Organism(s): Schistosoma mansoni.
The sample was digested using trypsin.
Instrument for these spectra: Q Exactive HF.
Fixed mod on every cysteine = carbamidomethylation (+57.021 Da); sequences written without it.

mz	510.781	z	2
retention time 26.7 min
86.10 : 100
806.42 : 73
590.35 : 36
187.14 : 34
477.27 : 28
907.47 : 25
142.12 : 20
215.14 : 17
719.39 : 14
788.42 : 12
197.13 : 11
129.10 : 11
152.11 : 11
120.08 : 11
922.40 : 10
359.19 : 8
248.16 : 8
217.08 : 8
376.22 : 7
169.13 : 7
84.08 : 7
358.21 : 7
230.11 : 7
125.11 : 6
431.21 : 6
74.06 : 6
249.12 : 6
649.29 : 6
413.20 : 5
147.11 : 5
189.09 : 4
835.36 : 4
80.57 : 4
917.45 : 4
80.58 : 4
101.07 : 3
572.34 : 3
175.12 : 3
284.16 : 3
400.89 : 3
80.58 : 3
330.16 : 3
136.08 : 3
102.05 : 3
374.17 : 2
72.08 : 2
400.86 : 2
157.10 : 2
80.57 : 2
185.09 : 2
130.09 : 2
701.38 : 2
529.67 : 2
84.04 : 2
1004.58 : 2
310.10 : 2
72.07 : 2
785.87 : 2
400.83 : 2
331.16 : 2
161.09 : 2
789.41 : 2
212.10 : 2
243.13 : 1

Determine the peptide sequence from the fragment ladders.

Charge 2+ and m/z 510.781 put the neutral mass of the precursor at 1019.547 Da.

The y series is read from the C-terminus and starts from water plus a proton (19.018):
y1 147.11: +128.09 = K
y2 248.16: +101.05 = T
y3 376.22: +128.06 = Q
y4 477.27: +101.05 = T
y5 590.35: +113.08 = L/I
y6 719.39: +129.04 = E
y7 806.42: +87.03 = S
y8 907.47: +101.05 = T
From the final y ion to the whole peptide (MH+): 113.08 = L/I

The b series is read from the N-terminus and starts from a proton (1.007):
b2 215.14: +214.13 = a gap, perhaps L/I + T
b4 431.21: +216.07 = a gap, perhaps D + T, or E + S

With a calculated mass of 1019.550 Da, LTSELTQTK is the matched peptide. The masses do not tell L from I, so that choice is not read from the ladders.

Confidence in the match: 99%
Assignments:
ion	m/z
immonium L/I	86.10
y7+	806.42
y5+	590.35
a2+	187.14
y4+	477.27
y8+	907.47
b2+	215.14
y6+	719.39
y7-H2O+	788.42
b2-H2O+	197.13
y1-H2O+	129.10
y3-NH3+	359.19
y2+	248.16
internal-SE	217.08
y3+	376.22
immonium K-NH3	84.08
y3-H2O+	358.21
internal-TQ	230.11
b4+	431.21
immonium T	74.06
b4-H2O+	413.20
y1+	147.11
internal-TS	189.09
immonium Q	101.07
y5-H2O+	572.34
b3-H2O+	284.16
internal-SEL	330.16
immonium E	102.05
y1-NH3+	130.09
y6-H2O+	701.38
immonium E-H2O	84.04
internal-TQT	331.16
internal-TS-CO	161.09
internal-TQ-H2O	212.10
internal-EL	243.13